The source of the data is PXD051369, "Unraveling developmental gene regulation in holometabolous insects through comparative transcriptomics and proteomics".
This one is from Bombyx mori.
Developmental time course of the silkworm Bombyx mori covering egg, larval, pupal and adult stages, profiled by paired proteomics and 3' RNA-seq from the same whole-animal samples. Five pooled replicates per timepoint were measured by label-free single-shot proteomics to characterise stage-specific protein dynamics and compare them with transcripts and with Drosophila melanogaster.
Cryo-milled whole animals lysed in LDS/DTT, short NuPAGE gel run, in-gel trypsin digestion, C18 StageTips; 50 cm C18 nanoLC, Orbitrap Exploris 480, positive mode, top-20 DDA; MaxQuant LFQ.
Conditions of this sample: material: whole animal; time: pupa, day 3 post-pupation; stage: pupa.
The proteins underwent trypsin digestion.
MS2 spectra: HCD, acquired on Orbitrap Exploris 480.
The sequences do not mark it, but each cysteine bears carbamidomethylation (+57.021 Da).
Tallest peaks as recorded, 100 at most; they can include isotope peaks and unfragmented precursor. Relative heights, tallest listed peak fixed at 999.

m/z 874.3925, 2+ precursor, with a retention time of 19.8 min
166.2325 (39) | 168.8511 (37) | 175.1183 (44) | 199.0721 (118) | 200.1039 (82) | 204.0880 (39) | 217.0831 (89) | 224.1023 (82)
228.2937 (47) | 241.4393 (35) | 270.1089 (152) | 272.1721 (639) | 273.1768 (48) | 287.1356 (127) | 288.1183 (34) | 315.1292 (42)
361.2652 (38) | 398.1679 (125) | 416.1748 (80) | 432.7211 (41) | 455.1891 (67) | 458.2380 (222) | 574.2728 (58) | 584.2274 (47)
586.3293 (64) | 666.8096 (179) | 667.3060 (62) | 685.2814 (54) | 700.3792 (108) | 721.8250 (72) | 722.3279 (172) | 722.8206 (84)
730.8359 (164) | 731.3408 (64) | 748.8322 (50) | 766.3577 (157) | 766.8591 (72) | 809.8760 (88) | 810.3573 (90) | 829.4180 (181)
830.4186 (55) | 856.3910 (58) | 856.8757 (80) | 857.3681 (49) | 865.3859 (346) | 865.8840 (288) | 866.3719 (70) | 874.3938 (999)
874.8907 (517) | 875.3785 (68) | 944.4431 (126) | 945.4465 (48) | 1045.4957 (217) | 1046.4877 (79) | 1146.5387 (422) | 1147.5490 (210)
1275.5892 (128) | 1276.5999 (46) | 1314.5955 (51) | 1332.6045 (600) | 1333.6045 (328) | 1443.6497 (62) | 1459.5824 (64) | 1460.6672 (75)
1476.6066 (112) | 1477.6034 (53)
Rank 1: ESAQGETTDENKGEPR (prob. 0.99)
Theoretical neutral mass: 1746.7656 Da
Precursor mass error: +2.7 ppm
Matched intensity: 89%
Bonds covered: 14 of 15
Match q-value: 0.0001
Protein: Rab proteins geranylgeranyltransferase component A (101740100, A0A8R1WKF3)
Residues the ladder does not order: G13-E14
Fragment ions:
ion	m/z
y1	175.1183
b2-H2O	199.0721
int. AQ	200.1039
b2	217.0831
b3-H2O	270.1089
y2	272.1721
y2 isotope	273.1768
int. SAQ	287.1356
b3	288.1183
int. QGE	315.1292
b4-H2O	398.1679
b4	416.1748
b5-H2O	455.1891
y4	458.2380
b6-H2O	584.2274
y5	586.3293
y12 2+	666.8096
y12 2+ isotope	667.3060
b7-H2O	685.2814
y6	700.3792
y13-H2O 2+	721.8250
y13-NH3 2+	722.3279
y13 2+	730.8359
y13 2+ isotope	731.3408
y14 2+	766.3577
y14 2+ isotope	766.8591
y15 2+	809.8760
y7	829.4180
y7 isotope	830.4186
parent-H2O 2+	865.3859
parent-H2O 2+ isotope	865.8840
parent 2+	874.3938
parent 2+ isotope	874.8907
y8	944.4431
y8 isotope	945.4465
y9	1045.4957
y10	1146.5387
y10 isotope	1147.5490
y11	1275.5892
y11 isotope	1276.5999
y12-H2O	1314.5955
y12	1332.6045
y12 isotope	1333.6045
y13-NH3	1443.6497
b14-NH3	1459.5824
y13	1460.6672
b14	1476.6066
b14 isotope	1477.6034